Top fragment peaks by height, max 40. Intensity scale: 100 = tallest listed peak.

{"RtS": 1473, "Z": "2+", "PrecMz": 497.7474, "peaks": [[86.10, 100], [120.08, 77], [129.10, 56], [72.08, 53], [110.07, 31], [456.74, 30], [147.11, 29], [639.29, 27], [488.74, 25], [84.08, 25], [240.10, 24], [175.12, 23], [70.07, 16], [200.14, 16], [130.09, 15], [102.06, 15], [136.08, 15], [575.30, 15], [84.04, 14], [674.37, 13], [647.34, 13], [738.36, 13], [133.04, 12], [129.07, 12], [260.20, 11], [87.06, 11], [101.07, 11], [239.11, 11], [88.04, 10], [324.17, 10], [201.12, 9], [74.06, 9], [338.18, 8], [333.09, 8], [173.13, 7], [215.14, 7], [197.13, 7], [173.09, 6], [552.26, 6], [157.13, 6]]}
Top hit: QQVSMM[+15.9949]VR, 50%; else QQVSM[+15.9949]MVR, 40%
Positional isomers that this scan does not fully resolve.
Observed mass: 993.480 Da
Peak annotations under the best match:
72.08  imm V
639.29  y5
488.74  p-18^2+
240.10  b2-17
175.12  y1
575.30  y5-64
84.04  imm Q-17
674.37  y6-64
738.36  y6
101.07  a1
239.11  b2-18
338.18  b3-18
552.26  y4

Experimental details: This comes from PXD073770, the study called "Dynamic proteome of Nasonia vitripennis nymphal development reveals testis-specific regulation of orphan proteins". Organism of origin: Nasonia vitripennis. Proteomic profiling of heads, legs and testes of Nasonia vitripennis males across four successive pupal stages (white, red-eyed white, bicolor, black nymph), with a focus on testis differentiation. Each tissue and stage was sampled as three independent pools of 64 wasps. Protease used: trypsin. The experiment used Q Exactive HF as its mass spectrometer.